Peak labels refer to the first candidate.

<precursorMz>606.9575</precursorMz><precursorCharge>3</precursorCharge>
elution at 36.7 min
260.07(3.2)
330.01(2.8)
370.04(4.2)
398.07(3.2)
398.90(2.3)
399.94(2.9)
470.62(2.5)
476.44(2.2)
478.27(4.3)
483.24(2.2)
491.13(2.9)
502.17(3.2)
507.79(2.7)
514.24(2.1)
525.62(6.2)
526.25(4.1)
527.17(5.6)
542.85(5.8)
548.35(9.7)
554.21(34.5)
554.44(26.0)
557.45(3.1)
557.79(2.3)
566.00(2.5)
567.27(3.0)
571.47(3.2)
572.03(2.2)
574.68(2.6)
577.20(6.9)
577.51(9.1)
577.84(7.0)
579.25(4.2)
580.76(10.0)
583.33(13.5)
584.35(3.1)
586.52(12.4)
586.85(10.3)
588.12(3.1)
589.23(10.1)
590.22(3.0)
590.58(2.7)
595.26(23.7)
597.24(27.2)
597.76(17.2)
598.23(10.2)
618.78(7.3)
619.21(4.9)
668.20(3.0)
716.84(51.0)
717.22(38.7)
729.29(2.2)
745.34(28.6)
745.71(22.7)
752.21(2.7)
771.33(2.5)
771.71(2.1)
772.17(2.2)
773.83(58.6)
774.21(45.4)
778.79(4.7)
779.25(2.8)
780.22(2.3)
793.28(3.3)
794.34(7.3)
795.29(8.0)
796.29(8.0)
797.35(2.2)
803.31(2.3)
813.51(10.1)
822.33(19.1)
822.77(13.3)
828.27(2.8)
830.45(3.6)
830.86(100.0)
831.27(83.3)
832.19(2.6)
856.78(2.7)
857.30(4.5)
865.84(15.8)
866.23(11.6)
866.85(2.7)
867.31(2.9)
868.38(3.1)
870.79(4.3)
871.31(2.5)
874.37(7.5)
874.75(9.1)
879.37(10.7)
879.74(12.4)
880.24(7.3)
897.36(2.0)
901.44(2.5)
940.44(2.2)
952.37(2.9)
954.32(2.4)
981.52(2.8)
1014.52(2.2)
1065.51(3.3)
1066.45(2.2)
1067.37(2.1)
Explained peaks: 716.84 y12 2+, 745.34 y13 2+, 773.83 y14 2+, 830.86 y15 2+, 554.21 y15 3+, 874.75 y16 2+, 583.33 b7 or y9 2+
Interpretation: ASNGGPVADFDRNEELK
Certainty: firm, 99%
Molecular formula: C76H119N23O29
Theoretical neutral mass: 1817.8544 Da
Error: -2.1 ppm
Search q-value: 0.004
Precursor neutral mass: 1817.851 Da
Order not fixed by the main ion series: P6-K17

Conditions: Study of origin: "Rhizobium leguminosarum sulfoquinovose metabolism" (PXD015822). This one is from Rhizobium cf. leguminosarum. The sample: material: whole cell lysate; treatment: sulfoquinovose. Digestion was done with trypsin. For these measurements the instrument was LTQ Orbitrap Elite and fragmentation was done by CID. MS2 resolution: low (0.5 m/z tolerance).